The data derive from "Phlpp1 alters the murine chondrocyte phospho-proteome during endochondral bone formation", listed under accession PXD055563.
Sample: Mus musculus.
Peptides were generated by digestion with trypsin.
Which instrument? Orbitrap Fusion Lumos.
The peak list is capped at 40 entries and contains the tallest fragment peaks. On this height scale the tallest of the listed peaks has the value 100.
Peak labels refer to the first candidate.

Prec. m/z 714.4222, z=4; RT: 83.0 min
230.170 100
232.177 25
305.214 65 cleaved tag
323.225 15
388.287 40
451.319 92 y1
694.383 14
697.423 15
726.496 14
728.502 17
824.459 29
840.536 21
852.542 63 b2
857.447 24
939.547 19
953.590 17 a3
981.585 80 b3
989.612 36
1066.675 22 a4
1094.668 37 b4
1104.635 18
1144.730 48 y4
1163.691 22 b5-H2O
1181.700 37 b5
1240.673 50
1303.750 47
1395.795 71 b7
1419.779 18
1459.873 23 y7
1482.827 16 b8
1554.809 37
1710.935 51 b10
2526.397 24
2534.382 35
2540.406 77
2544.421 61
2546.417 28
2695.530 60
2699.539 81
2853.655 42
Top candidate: (tmtpro)-K(tmtpro)DEISVDSLDFNK(tmtpro)K(tmtpro) - confident
PTMs: a TMTpro tag on the N-terminus, a TMTpro tag on K1, a TMTpro tag on K13 and a TMTpro tag on K14
Calculated monoisotopic mass: 2853.6594 Da
Share of listed intensity explained: 41%
Backbone bonds with an ion: 8 of 13
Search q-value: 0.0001
Residues the ladder does not order: K1-D2, V6-D7, L9-D10, F11-K13